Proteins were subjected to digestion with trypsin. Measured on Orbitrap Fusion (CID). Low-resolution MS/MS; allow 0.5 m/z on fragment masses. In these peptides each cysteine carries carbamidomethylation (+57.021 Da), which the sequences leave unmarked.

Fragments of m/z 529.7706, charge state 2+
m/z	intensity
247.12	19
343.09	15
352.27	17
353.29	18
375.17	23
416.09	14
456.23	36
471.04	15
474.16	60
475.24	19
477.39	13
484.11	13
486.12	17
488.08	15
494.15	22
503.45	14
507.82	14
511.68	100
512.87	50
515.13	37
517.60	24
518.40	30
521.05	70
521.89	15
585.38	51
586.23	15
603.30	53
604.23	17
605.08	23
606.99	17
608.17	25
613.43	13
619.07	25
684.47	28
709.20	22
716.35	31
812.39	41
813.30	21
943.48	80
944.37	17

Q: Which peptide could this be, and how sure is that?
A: ADGVIEVQMP
P(correct): 99%

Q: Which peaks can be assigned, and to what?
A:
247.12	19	y2
343.09	15	b4
352.27	17	unassigned
353.29	18	unassigned
375.17	23	y3
416.09	14	unassigned
456.23	36	b5 or y4-18
471.04	15	unassigned
474.16	60	y4
475.24	19	y4+i
477.39	13	unassigned
484.11	13	unassigned
486.12	17	unassigned
488.08	15	unassigned
494.15	22	unassigned
503.45	14	unassigned
507.82	14	unassigned
511.68	100	unassigned
512.87	50	unassigned
515.13	37	unassigned
517.60	24	unassigned
518.40	30	unassigned
521.05	70	parent-18^2
521.89	15	unassigned
585.38	51	b6
586.23	15	unassigned
603.30	53	y5
604.23	17	y5+i
605.08	23	unassigned
606.99	17	unassigned
608.17	25	unassigned
613.43	13	unassigned
619.07	25	unassigned
684.47	28	b7
709.20	22	unassigned
716.35	31	y6
812.39	41	b8
813.30	21	b8+i
943.48	80	b9
944.37	17	b9+i

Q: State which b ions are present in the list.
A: b4, b6, b7, b8 and b9.